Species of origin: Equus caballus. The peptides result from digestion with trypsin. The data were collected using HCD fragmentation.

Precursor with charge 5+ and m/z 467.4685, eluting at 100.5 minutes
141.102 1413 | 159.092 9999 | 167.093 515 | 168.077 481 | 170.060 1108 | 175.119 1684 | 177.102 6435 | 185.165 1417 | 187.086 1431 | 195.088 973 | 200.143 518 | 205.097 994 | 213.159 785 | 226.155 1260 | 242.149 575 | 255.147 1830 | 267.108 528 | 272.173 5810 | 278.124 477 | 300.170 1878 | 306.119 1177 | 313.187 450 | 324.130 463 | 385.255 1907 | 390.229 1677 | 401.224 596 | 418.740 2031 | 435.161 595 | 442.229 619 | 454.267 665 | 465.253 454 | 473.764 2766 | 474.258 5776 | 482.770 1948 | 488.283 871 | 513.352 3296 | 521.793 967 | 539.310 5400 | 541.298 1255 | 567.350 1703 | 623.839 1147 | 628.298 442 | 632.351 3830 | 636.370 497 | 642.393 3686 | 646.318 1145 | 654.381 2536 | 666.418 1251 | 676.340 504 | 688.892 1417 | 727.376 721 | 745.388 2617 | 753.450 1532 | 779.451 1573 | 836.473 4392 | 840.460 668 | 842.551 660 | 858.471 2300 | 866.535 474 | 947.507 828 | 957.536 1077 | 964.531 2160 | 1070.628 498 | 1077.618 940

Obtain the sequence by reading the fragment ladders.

Precursor m/z = 467.4685, charge = 5+, neutral mass = 2332.306 Da.

Reading from the C-terminal end, the y series starts at water plus a proton (19.018):
y1 175.119: +156.101 = R
y2 272.173: +97.054 = P
y3 385.255: +113.082 = L/I
y4 513.352: +128.097 = K
y5 642.393: +129.041 = E
y6 779.451: +137.058 = H
y7 836.473: +57.022 = G
y8 964.531: +128.058 = Q
y9 1077.618: +113.087 = L/I
From the end of the y ladder to the whole peptide (MH+): 1255.70 = an unresolved gap

b series, N-terminal end first, starting from the mass of a proton (1.007):
b2 205.097: +204.090 = possibly F + G (order not shown)
b? 646.318: +441.221 = an unresolved gap
b? 745.388: +99.070 = V
b? 858.471: +113.083 = L/I
b? 957.536: +99.065 = V
b? 1070.628: +113.092 = L/I

From b 1070.628, y 1077.618 and the neutral mass: 186.07 = W

Partial sequence: {204.090}{441.221}VLVLWLQGHEKLPR. Each L may be isoleucine.

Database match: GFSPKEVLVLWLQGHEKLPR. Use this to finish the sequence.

The gap of 204.090 is GF, calculated 204.090.
The gap of 441.221 is SPKE, calculated 441.222.
The whole peptide comes to 2332.306 Da, against 2332.306 measured.

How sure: firm
Fragment assignments: [(175.119, "y1"), (272.173, "y2"), (385.255, "y3"), (513.352, "y4"), (642.393, "y5"), (779.451, "y6"), (390.229, "y6(2+)"), (836.473, "y7"), (418.740, "y7(2+)"), (964.531, "y8"), (482.770, "y8(2+)"), (1077.618, "y9"), (539.310, "y9(2+)"), (632.351, "y10(2+)"), (688.892, "y11(2+)"), (205.097, "b2"), (646.318, "b6"), (745.388, "b7"), (858.471, "b8"), (957.536, "b9"), (1070.628, "b10"), (255.147, "y2-17"), (313.187, "y5-17(2+)"), (947.507, "y8-17"), (473.764, "y8-18(2+)"), (474.258, "y8-17(2+)"), (623.839, "y10-17(2+)"), (187.086, "b2-18"), (727.376, "b7-18"), (840.460, "b8-18"), (177.102, "a2"), (167.093, "internal-GH-28"), (185.165, "internal-VL-28"), (195.088, "internal-GH"), (213.159, "internal-VL"), (226.155, "internal-PK"), (242.149, "internal-LQ"), (267.108, "internal-HE"), (300.170, "internal-LW"), (306.119, "internal-GHE-18"), (324.130, "internal-GHE"), (442.229, "internal-SPKE"), (454.267, "internal-PKEV"), (567.350, "internal-PKEVL"), (666.418, "internal-PKEVLV"), (159.092, "imm(W)")]